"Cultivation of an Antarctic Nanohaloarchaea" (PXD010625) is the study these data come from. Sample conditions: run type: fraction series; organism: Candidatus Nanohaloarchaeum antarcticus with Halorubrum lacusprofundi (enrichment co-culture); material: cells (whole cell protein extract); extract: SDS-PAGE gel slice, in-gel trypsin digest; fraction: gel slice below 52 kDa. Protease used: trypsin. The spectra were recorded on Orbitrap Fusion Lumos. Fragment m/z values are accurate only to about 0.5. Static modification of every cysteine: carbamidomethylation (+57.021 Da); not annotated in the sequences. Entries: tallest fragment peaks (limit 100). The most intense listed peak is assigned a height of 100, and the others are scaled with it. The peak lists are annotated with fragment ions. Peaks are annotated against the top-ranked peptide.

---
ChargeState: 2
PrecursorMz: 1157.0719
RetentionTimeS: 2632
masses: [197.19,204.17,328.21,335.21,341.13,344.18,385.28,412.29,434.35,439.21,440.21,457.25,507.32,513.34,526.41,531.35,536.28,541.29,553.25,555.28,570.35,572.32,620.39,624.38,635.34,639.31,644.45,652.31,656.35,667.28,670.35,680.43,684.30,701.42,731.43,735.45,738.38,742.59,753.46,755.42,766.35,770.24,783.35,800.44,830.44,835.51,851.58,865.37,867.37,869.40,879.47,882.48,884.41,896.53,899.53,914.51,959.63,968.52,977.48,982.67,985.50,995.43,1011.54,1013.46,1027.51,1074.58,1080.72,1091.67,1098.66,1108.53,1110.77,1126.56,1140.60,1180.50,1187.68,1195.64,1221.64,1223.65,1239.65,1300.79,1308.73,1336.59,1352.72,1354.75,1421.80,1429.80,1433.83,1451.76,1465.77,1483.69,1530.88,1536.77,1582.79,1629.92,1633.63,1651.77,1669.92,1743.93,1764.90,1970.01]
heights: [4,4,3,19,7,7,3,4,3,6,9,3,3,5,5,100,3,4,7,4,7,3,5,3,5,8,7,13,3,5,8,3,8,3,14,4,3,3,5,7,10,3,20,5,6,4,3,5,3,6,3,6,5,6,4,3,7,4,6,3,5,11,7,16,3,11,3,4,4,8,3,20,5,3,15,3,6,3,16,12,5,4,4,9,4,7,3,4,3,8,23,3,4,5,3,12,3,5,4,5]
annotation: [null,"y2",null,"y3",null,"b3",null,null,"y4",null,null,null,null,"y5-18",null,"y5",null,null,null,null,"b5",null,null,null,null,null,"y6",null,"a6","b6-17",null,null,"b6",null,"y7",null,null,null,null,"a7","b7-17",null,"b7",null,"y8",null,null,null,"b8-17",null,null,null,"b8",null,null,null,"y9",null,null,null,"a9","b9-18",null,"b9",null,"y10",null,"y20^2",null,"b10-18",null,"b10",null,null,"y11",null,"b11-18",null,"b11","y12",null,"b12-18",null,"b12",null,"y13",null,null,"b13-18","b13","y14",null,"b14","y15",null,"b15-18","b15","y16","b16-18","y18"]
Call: MPDPENVTEIIDEVSIPVMGK (very strong)
Modified residues: none; Elemental formula: C100H165N23O35S2; Calculated monoisotopic mass: 2312.1280 Da; Matched intensity: 65%; Bonds covered: 17 of 20